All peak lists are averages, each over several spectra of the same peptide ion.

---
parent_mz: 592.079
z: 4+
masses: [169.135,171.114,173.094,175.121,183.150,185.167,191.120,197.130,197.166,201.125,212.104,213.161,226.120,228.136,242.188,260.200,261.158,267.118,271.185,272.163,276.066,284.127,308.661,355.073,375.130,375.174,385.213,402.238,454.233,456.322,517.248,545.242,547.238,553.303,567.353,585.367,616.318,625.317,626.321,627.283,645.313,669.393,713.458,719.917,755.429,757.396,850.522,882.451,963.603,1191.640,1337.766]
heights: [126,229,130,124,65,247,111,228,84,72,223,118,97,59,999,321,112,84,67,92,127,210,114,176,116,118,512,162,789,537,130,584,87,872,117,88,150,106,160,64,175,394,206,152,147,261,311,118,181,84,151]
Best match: (+57.02)-LVDC(+57.02)VIVATPNYLHKEPVIK (fairly high); alternatively LVD(+57.02)C(+57.02)VIVATPNYLHKEPVIK (very low)
Modifications: carbamidomethylation on the N-terminus and carbamidomethylation on C4
Elemental formula: C108H177N27O30S
Calculated monoisotopic mass: 2364.2875 Da
Matched intensity: 63%
Bonds covered: 13 of 19
Organism: Escherichia coli
Order taken from the database: V2-D3, V5-I6, P10-Y12, P17-V18, I19-K20
Assigned peaks (first sequence): {"260.200": "y2", "456.322": "y4", "585.367": "y5", "713.458": "y6", "850.522": "y7", "963.603": "y8", "1337.766": "y11", "669.393": "y11^2", "719.917": "y12^2", "755.429": "y13^2", "171.114": "b1", "385.213": "b3", "545.242": "b4", "757.396": "b6", "567.353": "y5-H2O", "242.188": "a2", "517.248": "a4", "169.135": "internal PV-CO", "173.094": "internal AT", "185.167": "internal VI-CO", "197.130": "internal PV", "212.104": "internal PN", "213.161": "internal VI", "272.163": "internal VAT", "276.066": "internal DC(+57.02)", "375.130": "internal VDC(+57.02)", "375.174": "internal PNY", "625.317": "internal PNYLH"}

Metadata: The biological source of the sample is Escherichia coli. Dissociation method: HCD.